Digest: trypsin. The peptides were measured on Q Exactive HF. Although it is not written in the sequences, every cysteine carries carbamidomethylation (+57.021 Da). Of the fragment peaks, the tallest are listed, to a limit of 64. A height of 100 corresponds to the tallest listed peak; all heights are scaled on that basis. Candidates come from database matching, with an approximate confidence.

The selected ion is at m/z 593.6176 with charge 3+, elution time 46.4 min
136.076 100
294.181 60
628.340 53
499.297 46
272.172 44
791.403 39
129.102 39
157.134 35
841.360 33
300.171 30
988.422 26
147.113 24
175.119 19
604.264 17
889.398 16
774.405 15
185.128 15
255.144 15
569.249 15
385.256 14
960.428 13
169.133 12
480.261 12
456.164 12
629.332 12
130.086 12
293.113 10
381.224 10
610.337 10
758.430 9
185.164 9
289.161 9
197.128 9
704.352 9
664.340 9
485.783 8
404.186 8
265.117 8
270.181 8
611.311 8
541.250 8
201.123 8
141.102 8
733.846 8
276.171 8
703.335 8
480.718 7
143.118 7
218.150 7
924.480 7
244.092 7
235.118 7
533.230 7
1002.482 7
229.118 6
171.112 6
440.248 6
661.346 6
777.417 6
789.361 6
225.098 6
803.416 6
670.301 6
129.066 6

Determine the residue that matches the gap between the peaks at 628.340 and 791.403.
A gap of 163.063 fits tyrosine (Y), residue mass 163.063.

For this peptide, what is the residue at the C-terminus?
Arginine, R.

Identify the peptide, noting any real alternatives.
ACSHITGGGFYENIPR (0.90)

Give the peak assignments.
136.076: imm(Y)
175.119: y1
225.098: internal SH
244.092: internal EN
255.144: y2-NH3
265.117: internal YE-CO
272.172: y2
293.113: internal YE
385.256: y3
456.164: b4
499.297: y4
569.249: b5
610.337: y5-H2O
611.311: y5-NH3
628.340: y5
670.301: b6
791.403: y6
841.360: b9
960.428: a10
988.422: b10

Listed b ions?
b4, b5, b6, b9 and b10.